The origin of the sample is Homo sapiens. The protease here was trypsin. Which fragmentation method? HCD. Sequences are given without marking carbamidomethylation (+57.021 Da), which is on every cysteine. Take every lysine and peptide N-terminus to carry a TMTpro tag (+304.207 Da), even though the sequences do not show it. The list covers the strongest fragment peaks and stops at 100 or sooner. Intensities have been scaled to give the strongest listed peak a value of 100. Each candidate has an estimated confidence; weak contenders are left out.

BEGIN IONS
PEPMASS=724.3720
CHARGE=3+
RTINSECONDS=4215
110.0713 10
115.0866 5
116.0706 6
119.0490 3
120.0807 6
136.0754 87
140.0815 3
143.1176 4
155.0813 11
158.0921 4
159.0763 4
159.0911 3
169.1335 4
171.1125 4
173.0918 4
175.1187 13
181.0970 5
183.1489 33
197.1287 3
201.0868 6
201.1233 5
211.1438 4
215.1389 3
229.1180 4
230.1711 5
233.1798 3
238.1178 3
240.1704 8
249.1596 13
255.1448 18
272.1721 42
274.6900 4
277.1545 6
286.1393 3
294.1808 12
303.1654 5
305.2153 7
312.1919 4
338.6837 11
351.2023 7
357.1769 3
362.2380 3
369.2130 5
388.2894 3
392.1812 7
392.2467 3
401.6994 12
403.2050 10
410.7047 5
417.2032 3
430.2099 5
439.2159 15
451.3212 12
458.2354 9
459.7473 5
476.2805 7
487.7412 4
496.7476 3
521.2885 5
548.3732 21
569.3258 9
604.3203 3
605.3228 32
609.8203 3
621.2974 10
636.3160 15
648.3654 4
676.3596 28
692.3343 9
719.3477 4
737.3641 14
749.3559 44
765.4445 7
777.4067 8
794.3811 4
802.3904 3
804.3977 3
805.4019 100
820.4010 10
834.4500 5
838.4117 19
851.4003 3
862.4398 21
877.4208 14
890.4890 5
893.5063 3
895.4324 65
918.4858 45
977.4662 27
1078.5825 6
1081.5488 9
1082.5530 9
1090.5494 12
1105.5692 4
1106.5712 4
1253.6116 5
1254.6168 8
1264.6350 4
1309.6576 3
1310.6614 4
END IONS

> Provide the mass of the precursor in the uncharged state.
The m/z less the proton mass (1.00728), all multiplied by 3, is 2170.094 Da.

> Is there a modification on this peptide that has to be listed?
No.

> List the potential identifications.
GNEAELYIDIGAYGEPR
Confidence: 0.99

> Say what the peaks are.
[(175.1187, "y1"), (272.1721, "y2"), (458.2354, "y4"), (621.2974, "y5"), (692.3343, "y6"), (749.3559, "y7"), (862.4398, "y8"), (977.4662, "y9"), (1090.5494, "y10"), (1253.6116, "y11"), (362.2380, "b1"), (476.2805, "b2"), (605.3228, "b3"), (676.3596, "b4"), (805.4019, "b5"), (918.4858, "b6"), (1081.5488, "b7"), (1309.6576, "b9"), (158.0921, "y1-17"), (255.1448, "y2-17"), (648.3654, "a4"), (777.4067, "a5"), (890.4890, "a6"), (143.1176, "int. IG-28"), (171.1125, "int. IG"), (173.0918, "int. EA-28"), (201.0868, "int. EA"), (201.1233, "int. ID-28"), (229.1180, "int. ID"), (249.1596, "int. LY-28"), (277.1545, "int. LY"), (286.1393, "int. DIG"), (357.1769, "int. DIGA"), (392.1812, "int. YID"), (136.0754, "imm. Y"), (305.2153, "cleaved tag"), (1082.5530, "b7 iso1"), (1310.6614, "b9 iso1")]

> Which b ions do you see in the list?
b1, b2, b3, b4, b5, b6, b7 and b9.